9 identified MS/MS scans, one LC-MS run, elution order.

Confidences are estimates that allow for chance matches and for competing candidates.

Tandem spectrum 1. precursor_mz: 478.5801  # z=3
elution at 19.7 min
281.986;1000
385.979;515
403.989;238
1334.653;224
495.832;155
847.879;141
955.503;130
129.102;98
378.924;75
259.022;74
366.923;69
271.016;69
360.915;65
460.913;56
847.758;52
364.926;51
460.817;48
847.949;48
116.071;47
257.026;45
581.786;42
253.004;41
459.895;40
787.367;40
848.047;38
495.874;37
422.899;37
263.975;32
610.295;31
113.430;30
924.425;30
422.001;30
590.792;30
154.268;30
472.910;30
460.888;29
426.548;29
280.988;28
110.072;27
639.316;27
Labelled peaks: 116.071: y1 +P, 787.367: y8, 924.425: y9 +H, 590.792: y12^2 +AGK, 639.316: y13^2 +P, 426.548: y13^3, 1334.653: y14 +G, 581.786: y12-H2O^2, 129.102: a2, 110.072: immonium H
What it could be: {"VGPAGKHGNRGETGP": "90%"}
Calculated mass: 1432.7171 Da | Precursor error: +0.9 ppm | Explained intensity: 15% | Protein: Collagen alpha-2(I) chain (COL1A2, P08123)

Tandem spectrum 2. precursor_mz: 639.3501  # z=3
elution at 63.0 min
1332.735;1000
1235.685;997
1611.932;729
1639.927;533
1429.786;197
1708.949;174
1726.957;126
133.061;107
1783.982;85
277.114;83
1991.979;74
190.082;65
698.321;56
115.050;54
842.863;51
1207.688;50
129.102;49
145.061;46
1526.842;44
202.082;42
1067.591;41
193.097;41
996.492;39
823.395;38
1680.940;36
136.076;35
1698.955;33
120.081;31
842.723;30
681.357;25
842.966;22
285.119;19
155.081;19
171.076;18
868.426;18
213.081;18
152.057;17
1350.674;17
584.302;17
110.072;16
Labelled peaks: 133.061: y2 +GG, 190.082: y3 +G, 277.114: y4 +S, 584.302: y7 +PPI, 681.357: y8 +P, 1067.591: b9, 1235.685: b11 +PA, 1332.735: b12 +P, 1429.786: b13 +P, 1526.842: b14 +P, 1639.927: b15 +I, 1726.957: b16 +S, 1783.982: b17 +G, 115.050: y2-H2O, 1708.949: b16-H2O, 1207.688: a11, 1611.932: a15, 1698.955: a16, 145.061: internal SG, 202.082: internal SGG
What it could be: {"KREEAPSLRPAPPPISGGG": "90%"}
Calculated mass: 1915.0276 Da | Precursor error: +0.5 ppm | Explained intensity: 87% | Protein: Fibrinogen beta chain (FGB, P02675)

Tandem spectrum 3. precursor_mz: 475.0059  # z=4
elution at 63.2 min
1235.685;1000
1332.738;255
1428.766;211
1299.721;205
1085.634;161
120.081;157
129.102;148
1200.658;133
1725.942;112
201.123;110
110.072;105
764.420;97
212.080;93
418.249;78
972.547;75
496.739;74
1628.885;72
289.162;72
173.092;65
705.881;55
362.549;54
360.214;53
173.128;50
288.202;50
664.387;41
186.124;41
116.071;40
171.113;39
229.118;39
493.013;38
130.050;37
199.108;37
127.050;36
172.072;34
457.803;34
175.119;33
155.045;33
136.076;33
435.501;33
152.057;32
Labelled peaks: 175.119: y1 +R, 418.249: y7^2, 972.547: y8 +H, 1085.634: y9 +L, 362.549: y9^3, 1200.658: y10 +D, 1299.721: y11 +V, 1428.766: y12 +E, 764.420: y13^2 +V, 1628.885: y14 +T, 1725.942: y15 +P, 172.072: b2 +GN, 705.881: y12-H2O^2, 155.045: b2-NH3, 110.072: immonium H, 120.081: immonium F
What it could be: {"GNPTVEVDLHTAKGRFR": "99%"}
Calculated mass: 1895.9966 Da | Precursor error: -1.1 ppm | Explained intensity: 40% | Protein: Beta-enolase (ENO3, P13929)

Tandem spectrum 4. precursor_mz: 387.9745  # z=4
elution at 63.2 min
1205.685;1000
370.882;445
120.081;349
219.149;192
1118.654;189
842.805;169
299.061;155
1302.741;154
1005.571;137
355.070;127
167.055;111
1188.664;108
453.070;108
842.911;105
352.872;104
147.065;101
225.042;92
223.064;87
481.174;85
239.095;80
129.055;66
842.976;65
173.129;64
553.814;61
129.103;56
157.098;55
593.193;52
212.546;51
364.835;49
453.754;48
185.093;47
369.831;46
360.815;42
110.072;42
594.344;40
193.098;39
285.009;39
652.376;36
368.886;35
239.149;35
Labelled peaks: 453.754: y8^2, 1005.571: y9 +V, 1118.654: y10 +I, 1205.685: y11 +S, 1302.741: y12 +P, 157.098: y2-H2O, 1188.664: y11-NH3, 594.344: y11-H2O^2, 219.149: a2, 185.093: internal PS, 110.072: immonium H, 120.081: immonium F
What it could be: {"VFPSIVGRPRHQGV": "90%"}
Calculated mass: 1547.8685 Da | Precursor error: +0.3 ppm | Explained intensity: 49%

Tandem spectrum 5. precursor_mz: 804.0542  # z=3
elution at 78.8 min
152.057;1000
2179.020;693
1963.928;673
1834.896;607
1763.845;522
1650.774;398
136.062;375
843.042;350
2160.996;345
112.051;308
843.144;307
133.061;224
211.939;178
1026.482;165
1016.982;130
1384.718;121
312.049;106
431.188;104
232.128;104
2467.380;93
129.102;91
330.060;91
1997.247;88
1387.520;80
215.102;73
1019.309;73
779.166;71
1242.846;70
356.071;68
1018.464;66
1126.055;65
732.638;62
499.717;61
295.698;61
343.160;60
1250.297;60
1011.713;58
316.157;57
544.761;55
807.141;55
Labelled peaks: 133.061: y1 +N, 232.128: y2 +V, 1650.774: b14, 1763.845: b15 +I, 1834.896: b16 +A, 1963.928: b17 +E, 2179.020: b19 +SQ, 215.102: y2-NH3, 343.160: y3-NH3, 1016.982: b18-H2O^2, 2160.996: b19-H2O
What it could be: {"KVQHELDEAEERADIAESQVN": "90%"}
Calculated mass: 2409.1408 Da | Precursor error: -0.0 ppm | Explained intensity: 47%

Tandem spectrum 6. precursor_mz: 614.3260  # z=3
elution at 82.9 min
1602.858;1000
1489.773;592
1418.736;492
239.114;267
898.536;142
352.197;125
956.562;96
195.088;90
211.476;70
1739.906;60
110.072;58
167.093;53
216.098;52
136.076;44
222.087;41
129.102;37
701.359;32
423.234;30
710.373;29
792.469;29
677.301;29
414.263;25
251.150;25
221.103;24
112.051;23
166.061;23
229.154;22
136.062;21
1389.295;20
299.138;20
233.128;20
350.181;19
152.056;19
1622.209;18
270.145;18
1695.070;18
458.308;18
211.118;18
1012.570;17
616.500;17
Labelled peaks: 414.263: y7^2, 956.562: y8 +E, 1418.736: y12, 1489.773: y13 +A, 1602.858: y14 +L, 1739.906: y15 +H, 239.114: b2 +TH, 352.197: b3 +L, 423.234: b4 +A, 701.359: y12-NH3^2, 221.103: b2-H2O, 211.118: a2, 251.150: internal HL, 110.072: immonium H, 136.076: immonium Y
What it could be: {"THLAPYSDELRQRLAA": "90%"}
Calculated mass: 1839.9591 Da | Precursor error: -1.6 ppm | Explained intensity: 77% | Protein: Apolipoprotein A-I (APOA1, P02647)

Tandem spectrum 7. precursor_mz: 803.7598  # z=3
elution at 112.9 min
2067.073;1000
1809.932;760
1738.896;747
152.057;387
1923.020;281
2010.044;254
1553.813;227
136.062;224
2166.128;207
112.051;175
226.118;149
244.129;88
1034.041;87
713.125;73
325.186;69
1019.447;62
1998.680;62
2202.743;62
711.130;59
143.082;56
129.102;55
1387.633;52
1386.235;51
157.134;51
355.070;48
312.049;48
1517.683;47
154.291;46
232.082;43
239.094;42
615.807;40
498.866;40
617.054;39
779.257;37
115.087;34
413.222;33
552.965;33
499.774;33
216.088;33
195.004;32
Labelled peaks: 1553.813: y13, 1738.896: y15 +GQ, 1809.932: y16 +A, 1923.020: y17 +L, 2010.044: y18 +S, 2067.073: y19 +G, 1034.041: y19^2, 2166.128: y20 +V, 143.082: b2 +AA, 244.129: b3 +T, 226.118: b3-H2O, 325.186: b4-H2O, 115.087: a2
What it could be: {"AATVGSLAGQPLQERAQAWGERL": "90%"}
Calculated mass: 2408.2561 Da | Precursor error: +0.6 ppm | Explained intensity: 67% | Protein: Apolipoprotein E (APOE, P02649)

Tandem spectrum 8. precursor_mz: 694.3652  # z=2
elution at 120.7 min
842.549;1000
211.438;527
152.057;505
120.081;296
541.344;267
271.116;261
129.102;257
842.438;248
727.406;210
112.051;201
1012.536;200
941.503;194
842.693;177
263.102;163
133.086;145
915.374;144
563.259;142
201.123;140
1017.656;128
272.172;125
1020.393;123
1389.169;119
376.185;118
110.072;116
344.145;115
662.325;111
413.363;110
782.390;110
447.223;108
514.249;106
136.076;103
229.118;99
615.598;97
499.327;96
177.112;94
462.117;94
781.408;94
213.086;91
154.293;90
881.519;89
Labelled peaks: 541.344: y5, 727.406: y7 +GE, 842.438: y8 +D, 941.503: y9 +V, 1012.536: y10 +A, 263.102: b2 +FD, 376.185: b3 +I, 447.223: b4 +A, 120.081: immonium F
What it could be: {"FDIAVDGEPLGRV": "99%"}
Calculated mass: 1386.7143 Da | Precursor error: +1.1 ppm | Explained intensity: 24% | Protein: Peptidyl-prolyl cis-trans isomerase A (PPIA, P62937)

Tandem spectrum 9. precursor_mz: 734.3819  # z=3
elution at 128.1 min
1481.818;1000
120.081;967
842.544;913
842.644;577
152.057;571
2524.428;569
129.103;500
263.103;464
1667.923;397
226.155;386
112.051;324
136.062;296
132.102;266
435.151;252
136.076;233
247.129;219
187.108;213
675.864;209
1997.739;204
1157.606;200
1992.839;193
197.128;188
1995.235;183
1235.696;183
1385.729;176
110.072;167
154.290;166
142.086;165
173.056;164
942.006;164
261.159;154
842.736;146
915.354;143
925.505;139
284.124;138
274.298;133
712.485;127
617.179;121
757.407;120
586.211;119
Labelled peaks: 132.102: y1 +L, 247.129: y2 +D, 757.407: y7, 1157.606: y11, 1481.818: y14 +PKV, 1667.923: y16 +SV, 173.056: b2 +GD, 435.151: b4 +FD, 284.124: internal GPE, 120.081: immonium F
What it could be: {"GDFDVSVPKVEGTLKGPEVDL": "90%"}
Calculated mass: 2200.1263 Da | Precursor error: -1.1 ppm | Explained intensity: 31% | Protein: Neuroblast differentiation-associated protein AHNAK (AHNAK, Q09666)

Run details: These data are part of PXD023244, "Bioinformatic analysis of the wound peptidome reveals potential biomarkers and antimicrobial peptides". In terms of species, the sample is from Homo sapiens. Sample conditions: material: wound fluid; method: Q Exactive HF-X, label free, data-dependent acquisition. Prep note: protease digestion skipped.